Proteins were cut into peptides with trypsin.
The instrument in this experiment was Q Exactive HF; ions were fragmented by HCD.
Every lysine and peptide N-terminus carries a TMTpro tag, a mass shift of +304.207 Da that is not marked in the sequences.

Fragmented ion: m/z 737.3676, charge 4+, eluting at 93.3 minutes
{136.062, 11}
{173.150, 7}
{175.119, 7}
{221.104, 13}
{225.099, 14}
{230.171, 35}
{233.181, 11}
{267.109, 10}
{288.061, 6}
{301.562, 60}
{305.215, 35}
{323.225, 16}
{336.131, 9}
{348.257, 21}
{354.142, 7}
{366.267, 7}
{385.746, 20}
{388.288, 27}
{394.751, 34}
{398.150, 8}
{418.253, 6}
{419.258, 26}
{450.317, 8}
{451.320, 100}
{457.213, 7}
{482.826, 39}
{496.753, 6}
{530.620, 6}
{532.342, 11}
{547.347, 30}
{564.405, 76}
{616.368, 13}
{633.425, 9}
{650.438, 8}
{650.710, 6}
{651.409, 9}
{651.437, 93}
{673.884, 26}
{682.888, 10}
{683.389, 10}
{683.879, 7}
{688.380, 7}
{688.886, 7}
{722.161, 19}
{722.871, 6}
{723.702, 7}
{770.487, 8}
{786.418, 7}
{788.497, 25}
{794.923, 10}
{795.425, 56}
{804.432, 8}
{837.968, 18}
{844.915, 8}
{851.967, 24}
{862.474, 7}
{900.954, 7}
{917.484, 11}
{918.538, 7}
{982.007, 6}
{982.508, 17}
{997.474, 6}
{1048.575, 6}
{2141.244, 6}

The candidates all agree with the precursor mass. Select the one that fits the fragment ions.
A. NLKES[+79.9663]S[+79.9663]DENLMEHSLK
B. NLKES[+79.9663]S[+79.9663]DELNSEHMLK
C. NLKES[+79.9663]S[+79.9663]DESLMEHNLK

Option A, NLKES[+79.9663]S[+79.9663]DENLMEHSLK. Matched b and y ions: 10 for A, 7 for B and 6 for C.

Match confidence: secure, 99%
Assigned peaks: 225.099 (internal-HS), 267.109 (internal-EH), 305.215 (whole tag), 336.131 (internal-EHS-H2O), 354.142 (internal-EHS), 385.746 (y4-H2O++), 394.751 (y4++), 398.150 (internal-MEH), 419.258 (b1), 451.320 (y1), 482.826 (b3++), 532.342 (b2), 547.347 (b4++), 564.405 (y2), 633.425 (y3-H2O), 651.437 (y3), 722.871 (b7-H3PO4++), 770.487 (y4-H2O), 788.497 (y4), 900.954 (b10-H3PO4++), 1048.575 (y6)